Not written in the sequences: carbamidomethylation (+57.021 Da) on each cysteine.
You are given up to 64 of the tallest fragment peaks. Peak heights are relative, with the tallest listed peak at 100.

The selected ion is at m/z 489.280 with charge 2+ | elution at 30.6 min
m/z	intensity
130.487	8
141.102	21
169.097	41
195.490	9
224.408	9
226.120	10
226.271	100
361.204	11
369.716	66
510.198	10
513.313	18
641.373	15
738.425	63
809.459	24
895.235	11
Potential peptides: {"APAPQGAPLR": 0.90}
Modified residues: none | Monoisotopic mass: 976.5454 Da | Intensity explained: 65% | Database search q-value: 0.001 | From protein: Uncharacterized protein (CHLRE_13g603850v5, A0A2K3D1B5) | Location: 135-144 | Organism: Chlamydomonas reinhardtii | Neutral mass: 976.545 Da | Stretches of unproven order: A1-P2, G6-R10
Ion assignments: 141.10 is a2 | 169.10 is b2 | 226.12 is int. PQ | 361.20 is y7-17^2+ | 369.72 is y7^2+ | 513.31 is y5 | 641.37 is y6 | 738.43 is y7 | 809.46 is y8

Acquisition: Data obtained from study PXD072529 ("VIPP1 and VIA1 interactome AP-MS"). Organisms in this study: Synechocystis sp. PCC 6803 and Chlamydomonas reinhardtii. Digitonin lysis, anti-VIPP1 (Protein A Dynabeads) or anti-FLAG M2 immunoprecipitation, SDS-PAGE, in-gel reduction, alkylation and trypsin digestion; nano-LC C18 with Orbitrap Exploris 480 FAIMS DDA or Orbitrap Astral DIA. Conditions of this sample: extract: co-immunoprecipitation eluate, in-gel trypsin digest. Cleavage enzyme: trypsin. Fragmentation was done with HCD.